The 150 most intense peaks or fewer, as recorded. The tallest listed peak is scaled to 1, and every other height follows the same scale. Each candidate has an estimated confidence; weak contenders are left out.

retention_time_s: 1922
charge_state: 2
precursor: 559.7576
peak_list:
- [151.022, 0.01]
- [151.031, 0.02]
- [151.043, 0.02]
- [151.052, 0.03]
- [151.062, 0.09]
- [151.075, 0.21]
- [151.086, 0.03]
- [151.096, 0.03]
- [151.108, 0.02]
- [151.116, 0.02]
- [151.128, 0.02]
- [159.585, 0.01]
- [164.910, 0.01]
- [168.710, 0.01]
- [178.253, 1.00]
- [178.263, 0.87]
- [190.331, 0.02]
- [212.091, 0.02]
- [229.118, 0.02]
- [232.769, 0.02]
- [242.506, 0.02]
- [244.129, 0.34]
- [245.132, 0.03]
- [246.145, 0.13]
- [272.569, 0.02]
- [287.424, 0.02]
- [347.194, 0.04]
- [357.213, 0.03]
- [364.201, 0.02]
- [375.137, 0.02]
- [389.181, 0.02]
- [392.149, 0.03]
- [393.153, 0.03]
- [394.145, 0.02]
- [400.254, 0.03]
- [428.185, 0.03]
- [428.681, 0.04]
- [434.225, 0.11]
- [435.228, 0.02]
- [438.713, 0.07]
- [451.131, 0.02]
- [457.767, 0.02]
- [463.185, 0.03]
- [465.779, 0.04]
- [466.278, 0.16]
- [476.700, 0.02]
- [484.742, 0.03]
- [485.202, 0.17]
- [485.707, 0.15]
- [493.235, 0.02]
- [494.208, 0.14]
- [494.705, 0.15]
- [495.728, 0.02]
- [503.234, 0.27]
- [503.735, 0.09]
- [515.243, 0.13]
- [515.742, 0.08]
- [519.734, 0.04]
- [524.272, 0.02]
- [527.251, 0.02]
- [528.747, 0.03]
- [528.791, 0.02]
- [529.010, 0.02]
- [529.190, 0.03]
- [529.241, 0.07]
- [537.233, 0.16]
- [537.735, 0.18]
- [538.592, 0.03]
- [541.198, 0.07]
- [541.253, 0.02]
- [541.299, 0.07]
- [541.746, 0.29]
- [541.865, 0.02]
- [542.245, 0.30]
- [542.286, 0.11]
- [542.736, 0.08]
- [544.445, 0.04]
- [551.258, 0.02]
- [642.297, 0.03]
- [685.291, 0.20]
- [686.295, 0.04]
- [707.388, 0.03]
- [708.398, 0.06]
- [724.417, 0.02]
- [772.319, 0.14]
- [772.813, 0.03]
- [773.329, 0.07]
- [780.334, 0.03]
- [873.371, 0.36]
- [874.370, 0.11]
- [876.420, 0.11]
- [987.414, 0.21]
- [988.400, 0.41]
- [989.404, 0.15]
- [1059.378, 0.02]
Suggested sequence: [Acetyl]-AEGDNRSTNL
Probability: 0.99
Modifications: acetylation on the N-terminus | Calculated monoisotopic mass: 1117.5000 Da | Error: +0.6 ppm | Organism: Homo sapiens | Observed mass: 1117.501 Da | Order not shown by the fragments: G3-N5
Marked peaks: 229.118 -> y2-NH3 | 246.145 -> y2 | 347.194 -> y3 | 428.185 -> b8-H2O(2+) | 434.225 -> y4 | 435.228 -> y4 iso1 | 438.713 -> y8(2+) | 485.202 -> b9-H2O(2+) | 485.707 -> b9-H2O(2+) iso1 | 494.208 -> b9(2+) | 503.234 -> y9(2+) | 503.735 -> y9(2+) iso1 | 529.190 -> b5 | 685.291 -> b6 | 686.295 -> b6 iso1 | 772.319 -> b7 | 773.329 -> b7 iso1 | 873.371 -> b8 | 874.370 -> b8 iso1 | 876.420 -> y8 | 987.414 -> b9

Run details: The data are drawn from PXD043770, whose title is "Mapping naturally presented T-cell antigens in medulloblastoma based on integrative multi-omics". Species: Homo sapiens. Recorded for this sample: material: brain tumor tissue; clinical group: medulloblastoma; extract: HLA class I immunoprecipitation (W6/32). The peptides were not produced by a protease digestion step. The instrument in this experiment was Orbitrap Fusion Lumos; ions were fragmented by CID.